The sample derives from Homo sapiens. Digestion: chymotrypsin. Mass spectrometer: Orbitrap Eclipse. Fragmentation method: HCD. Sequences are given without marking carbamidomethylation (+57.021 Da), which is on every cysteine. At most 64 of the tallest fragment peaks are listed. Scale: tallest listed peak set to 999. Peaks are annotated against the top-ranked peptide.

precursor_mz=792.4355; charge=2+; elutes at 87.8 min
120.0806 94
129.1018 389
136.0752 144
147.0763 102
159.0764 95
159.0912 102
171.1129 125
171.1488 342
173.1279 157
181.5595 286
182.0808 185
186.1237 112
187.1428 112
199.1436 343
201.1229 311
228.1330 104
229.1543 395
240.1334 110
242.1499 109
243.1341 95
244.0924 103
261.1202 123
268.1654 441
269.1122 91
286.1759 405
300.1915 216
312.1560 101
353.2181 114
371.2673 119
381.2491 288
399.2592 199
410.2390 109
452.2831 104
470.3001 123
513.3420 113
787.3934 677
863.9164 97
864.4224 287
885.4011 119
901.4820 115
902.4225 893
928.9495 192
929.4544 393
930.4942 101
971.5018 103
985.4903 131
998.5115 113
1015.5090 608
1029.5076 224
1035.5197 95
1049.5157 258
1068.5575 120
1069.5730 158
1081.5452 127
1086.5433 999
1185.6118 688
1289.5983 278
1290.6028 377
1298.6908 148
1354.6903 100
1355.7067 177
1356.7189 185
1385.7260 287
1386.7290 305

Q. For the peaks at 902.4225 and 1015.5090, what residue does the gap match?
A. Delta = 113.0865; match: leucine or isoleucine (L/I) (residue mass 113.0841).

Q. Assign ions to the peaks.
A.
ion	m/z
y2	229.1543
y7	787.3934
y8	902.4225
y9	1015.5090
y10	1086.5433
y11	1185.6118
y12	1298.6908
y13	1385.7260
b2	199.1436
b3	286.1759
b4	399.2592
b13	1355.7067
y8-17	885.4011
b3-18	268.1654
b4-18	381.2491
a2	171.1488
a4	371.2673
internal-VA	171.1129
internal-SI-28	173.1279
internal-SI	201.1229
internal-VSI	300.1915
b13 M+1	1356.7189
y13 M+1	1386.7290

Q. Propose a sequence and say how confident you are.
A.
1) VVSIVALN(deam)GREESPL (prob. 99%)

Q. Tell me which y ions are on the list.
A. y2, y7, y8, y9, y10, y11, y12 and y13.